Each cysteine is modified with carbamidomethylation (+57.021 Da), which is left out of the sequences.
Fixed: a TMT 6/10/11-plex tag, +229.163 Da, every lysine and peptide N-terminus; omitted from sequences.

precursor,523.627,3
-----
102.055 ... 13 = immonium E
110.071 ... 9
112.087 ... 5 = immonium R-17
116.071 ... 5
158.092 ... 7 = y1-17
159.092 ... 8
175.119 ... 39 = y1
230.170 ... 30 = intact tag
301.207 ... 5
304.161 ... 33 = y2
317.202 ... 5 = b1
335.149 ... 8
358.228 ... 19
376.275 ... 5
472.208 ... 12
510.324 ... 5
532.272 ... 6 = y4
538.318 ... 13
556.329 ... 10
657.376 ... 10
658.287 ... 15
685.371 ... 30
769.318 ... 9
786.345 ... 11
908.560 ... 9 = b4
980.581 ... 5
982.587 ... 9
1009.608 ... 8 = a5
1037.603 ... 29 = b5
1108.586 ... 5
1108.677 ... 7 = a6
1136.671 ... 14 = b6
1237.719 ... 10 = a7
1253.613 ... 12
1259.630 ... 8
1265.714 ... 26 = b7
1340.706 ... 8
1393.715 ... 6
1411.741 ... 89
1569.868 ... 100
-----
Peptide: SFSKEVEER (0.99)
Modifications: only the fixed ones; Calculated mass: 1567.8612 Da; Intensity explained: 37%; Backbone bonds with an ion: 6 of 8; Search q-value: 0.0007; Protein's organism: Homo sapiens

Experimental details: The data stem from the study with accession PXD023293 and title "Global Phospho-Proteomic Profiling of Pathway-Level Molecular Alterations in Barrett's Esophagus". The sample originates from Homo sapiens. The sample: material: esophageal biopsy; multiplexed: Barrett's esophagus, paired adjacent normal and non-Barrett's control biopsies. Protease used: trypsin. Measurements were performed with Q Exactive HF-X as the instrument. Fragment peaks have been charge-reduced to 1+ wherever their charge could be determined.